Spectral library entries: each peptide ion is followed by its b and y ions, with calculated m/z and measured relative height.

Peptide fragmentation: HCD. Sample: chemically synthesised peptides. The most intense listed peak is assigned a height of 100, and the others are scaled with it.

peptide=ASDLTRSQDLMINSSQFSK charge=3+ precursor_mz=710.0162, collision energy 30
[147.1128,18] [y(1)] | [159.0764,11] [b(2)] | [234.1448,26] [y(2)] | [274.1034,11] [b(3)] | [381.2133,19] [y(3)] | [387.1874,5] [b(4)] |
[455.7351,5] [y(8)++] | [487.7305,24] [b(9)++] | [488.2351,11] [b(5)] | [509.2718,10] [y(4)] | [521.2553,3] [y(9)++] | [544.2725,13] [b(10)++] |
[596.3038,27] [y(5)] | [609.7928,4] [b(11)++] | [644.3362,4] [b(6)] | [666.3348,5] [b(12)++] | [683.3359,43] [y(6)] | [797.3788,100] [y(7)] |
[820.9067,4] [y(14)++] | [859.4268,5] [b(8)] | [871.4305,13] [y(15)++] | [910.4629,53] [y(8)] | [927.9725,9] [y(16)++] | [974.4537,41] [b(9)] |
[985.4860,18] [y(17)++] | [1029.0021,4] [y(18)++] | [1041.5034,23] [y(9)] | [1087.5378,35] [b(10)] | [1218.5784,37] [b(11)]

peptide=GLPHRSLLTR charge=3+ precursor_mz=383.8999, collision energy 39
[171.1128,10] [b(2)] | [175.1190,67] [y(1)] | [276.1666,10] [y(2)] | [373.2376,19] [y(6)++] | [389.2507,10] [y(3)] | [441.7670,100] [y(7)++] |
[490.2934,74] [y(8)++] | [502.3347,7] [y(4)] | [589.3668,35] [y(5)]

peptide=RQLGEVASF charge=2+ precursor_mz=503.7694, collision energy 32
[166.0863,100] [y(1)] | [228.1399,1] [b(4)++] | [253.1183,77] [y(2)] | [285.1670,3] [b(2)] | [292.6612,3] [b(5)++] | [324.1554,3] [y(3)] |
[342.1954,2] [b(6)++] | [377.7140,1] [b(7)++] | [398.2510,6] [b(3)] | [421.2299,2] [b(8)++] | [455.2725,6] [b(4)] | [584.3151,98] [b(5)] |
[683.3835,77] [b(6)] | [754.4206,100] [b(7)] | [841.4526,38] [b(8)]

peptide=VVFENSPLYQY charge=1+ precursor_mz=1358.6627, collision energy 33
[182.0812,1] [y(1)] | [199.1441,14] [b(2)] | [310.1397,15] [y(2)] | [346.2125,15] [b(3)] | [473.2031,24] [y(3)] | [475.2551,12] [b(4)] |
[586.2871,3] [y(4)] | [589.2980,18] [b(5)] | [676.3301,29] [b(6)] | [683.3399,100] [y(5)] | [770.3719,17] [y(6)] | [773.3828,7] [b(7)] |
[886.4669,8] [b(8)] | [1049.5303,6] [b(9)] | [1177.5887,1] [b(10)]

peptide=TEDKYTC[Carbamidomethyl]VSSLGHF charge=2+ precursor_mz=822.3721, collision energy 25
[231.0975,11] [b(2)] | [303.1452,32] [y(2)] | [346.1245,19] [b(3)] | [360.1666,36] [y(3)] | [473.2507,14] [y(4)] | [474.2195,26] [b(4)] |
[560.2827,19] [y(5)] | [637.2828,47] [b(5)] | [647.3148,52] [y(6)] | [649.8135,40] [y(11)++] | [707.3270,100] [y(12)++] | [738.3304,23] [b(6)] |
[739.8326,91] [b(13)++] | [746.3832,16] [y(7)] | [771.8483,5] [y(13)++] | [898.3611,11] [b(7)] | [906.4138,35] [y(8)] | [997.4295,26] [b(8)] |
[1007.4615,75] [y(9)] | [1084.4615,10] [b(9)] | [1170.5248,65] [y(10)] | [1284.5776,16] [b(11)] | [1298.6198,5] [y(11)] | [1341.5991,17] [b(12)] |
[1413.6467,8] [y(12)]

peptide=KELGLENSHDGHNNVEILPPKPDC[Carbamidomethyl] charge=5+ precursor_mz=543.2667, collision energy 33
[179.0485,100] [y(1)] | [214.6288,2] [b(4)++] | [258.1448,4] [b(2)] | [294.0754,10] [y(2)] | [308.6416,3] [y(5)++] | [357.1680,58] [y(6)++] |
[371.2289,3] [b(3)] | [391.1282,67] [y(3)] | [428.2504,6] [b(4)] | [477.8919,10] [b(13)+++] | [504.7591,4] [b(9)++] | [515.9062,90] [b(14)+++] |
[519.2231,9] [y(4)] | [534.7733,11] [y(9)++] | [541.3344,2] [b(5)] | [548.9290,37] [b(15)+++] | [591.9432,71] [b(16)+++] | [616.2759,54] [y(5)] |
[629.6379,4] [b(17)+++] | [641.3290,3] [y(11)++] | [667.3326,5] [b(18)+++] | [670.3770,3] [b(6)] | [713.3287,78] [y(6)] | [716.3342,12] [b(13)++] |
[773.3557,17] [b(14)++] | [795.3907,4] [y(14)++] | [822.8899,12] [b(15)++] | [887.4112,46] [b(16)++] | [943.9532,9] [b(17)++]

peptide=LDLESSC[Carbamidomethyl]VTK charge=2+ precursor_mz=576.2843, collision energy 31
[147.1128,23] [y(1)] | [229.1183,75] [b(2)] | [248.1605,17] [y(2)] | [342.2024,19] [b(3)] | [347.2289,5] [y(3)] | [462.2288,11] [y(8)++] |
[471.2449,3] [b(4)] | [507.2596,7] [y(4)] | [594.2916,22] [y(5)] | [681.3236,100] [y(6)] | [810.3662,66] [y(7)] | [923.4503,57] [y(8)] |
[1038.4772,36] [y(9)]

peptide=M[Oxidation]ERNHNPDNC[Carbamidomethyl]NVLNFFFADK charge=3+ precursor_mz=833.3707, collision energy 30
[147.1128,36] [y(1)] | [262.1397,42] [y(2)] | [333.1768,44] [y(3)] | [342.6477,20] [b(5)++] | [399.6692,100] [b(6)++] | [448.1956,9] [b(7)++] |
[480.2453,53] [y(4)] | [505.7091,43] [b(8)++] | [547.2293,14] [b(4)] | [562.7305,31] [b(9)++] | [627.3137,34] [y(5)] | [642.7458,21] [b(10)++] |
[684.2882,50] [b(5)] | [699.7673,72] [b(11)++] | [749.3015,64] [b(12)++] | [774.3821,31] [y(6)] | [798.3312,100] [b(6)] | [850.8905,30] [y(14)++] |
[862.8650,23] [b(14)++] | [888.4250,53] [y(7)] | [936.3992,25] [b(15)++] | [1001.5091,96] [y(8)] | [1010.4108,26] [b(8)] | [1100.5775,25] [y(9)] |
[1124.4537,10] [b(9)] | [1214.6205,20] [y(10)] | [1374.6511,12] [y(11)] | [1488.6940,13] [y(12)]

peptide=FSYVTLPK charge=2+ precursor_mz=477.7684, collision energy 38
[147.1128,25] [y(1)] | [235.1077,12] [b(2)] | [244.1656,100] [y(2)] | [357.2496,12] [y(3)] | [458.2973,12] [y(4)] | [557.3657,12] [y(5)] |
[720.4291,11] [y(6)] | [807.4611,11] [y(7)]

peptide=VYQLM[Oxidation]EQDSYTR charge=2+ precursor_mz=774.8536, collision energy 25
[175.1190,11] [y(1)] | [263.1390,44] [b(2)] | [276.1666,22] [y(2)] | [391.1976,100] [b(3)] | [439.2299,16] [y(3)] | [504.2816,24] [b(4)] |
[523.2164,8] [y(8)++] | [526.2620,29] [y(4)] | [579.7584,10] [y(9)++] | [641.2889,34] [y(5)] | [643.7877,75] [y(10)++] | [651.3171,17] [b(5)] |
[725.3194,44] [y(11)++] | [769.3475,35] [y(6)] | [780.3597,9] [b(6)] | [898.3901,60] [y(7)] | [908.4182,5] [b(7)] | [1023.4452,5] [b(8)] |
[1045.4255,76] [y(8)] | [1110.4772,2] [b(9)] | [1158.5095,77] [y(9)] | [1273.5405,2] [b(10)] | [1286.5681,30] [y(10)] | [1374.5883,1] [b(11)] |
[1449.6315,2] [y(11)]